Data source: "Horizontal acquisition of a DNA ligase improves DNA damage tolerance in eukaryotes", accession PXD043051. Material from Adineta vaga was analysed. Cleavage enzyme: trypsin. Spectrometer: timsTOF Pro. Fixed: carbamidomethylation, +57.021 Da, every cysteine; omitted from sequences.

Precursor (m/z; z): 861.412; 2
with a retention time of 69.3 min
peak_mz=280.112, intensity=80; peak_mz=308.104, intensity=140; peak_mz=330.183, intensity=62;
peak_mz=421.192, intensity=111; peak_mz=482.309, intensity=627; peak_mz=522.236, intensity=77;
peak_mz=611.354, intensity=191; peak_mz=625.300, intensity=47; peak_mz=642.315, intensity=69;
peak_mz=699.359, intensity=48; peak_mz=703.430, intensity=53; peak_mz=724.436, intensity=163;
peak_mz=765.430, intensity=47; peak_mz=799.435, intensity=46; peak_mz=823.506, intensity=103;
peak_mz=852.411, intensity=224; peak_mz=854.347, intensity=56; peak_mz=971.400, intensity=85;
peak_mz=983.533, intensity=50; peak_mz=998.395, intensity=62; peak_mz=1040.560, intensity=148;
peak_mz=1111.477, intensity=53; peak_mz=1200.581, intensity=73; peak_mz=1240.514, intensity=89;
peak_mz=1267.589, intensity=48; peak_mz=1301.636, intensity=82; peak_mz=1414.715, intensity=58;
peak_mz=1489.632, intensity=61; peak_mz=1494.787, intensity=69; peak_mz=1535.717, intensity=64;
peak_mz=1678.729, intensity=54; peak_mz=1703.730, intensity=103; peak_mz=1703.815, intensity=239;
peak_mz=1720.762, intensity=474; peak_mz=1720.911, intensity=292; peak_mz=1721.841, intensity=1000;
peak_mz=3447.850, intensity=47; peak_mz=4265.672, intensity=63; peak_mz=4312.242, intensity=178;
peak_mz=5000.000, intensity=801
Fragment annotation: 280.112: a(2) | 308.104: b(2) | 421.192: b(3) | 482.309: y(4) | 522.236: b(4) | 611.354: y(5) | 642.315: y(11)-H2O++ | 699.359: y(12)-NH3++ | 724.436: y(6) | 823.506: y(7) | 852.411: p-H2O++ | 983.533: y(8) | 998.395: b(8) | 1040.560: y(9) | 1111.477: b(9) | 1200.581: y(10) | 1240.514: b(10) | 1301.636: y(11) | 1414.715: y(12)
Peptide: FCLTCGCVIEPPLR, 99%
Molecular formula: C74H120N20O21S3
Matched intensity: 39%
Bond coverage: 9 of 13
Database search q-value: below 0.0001
Observed mass: 1720.809 Da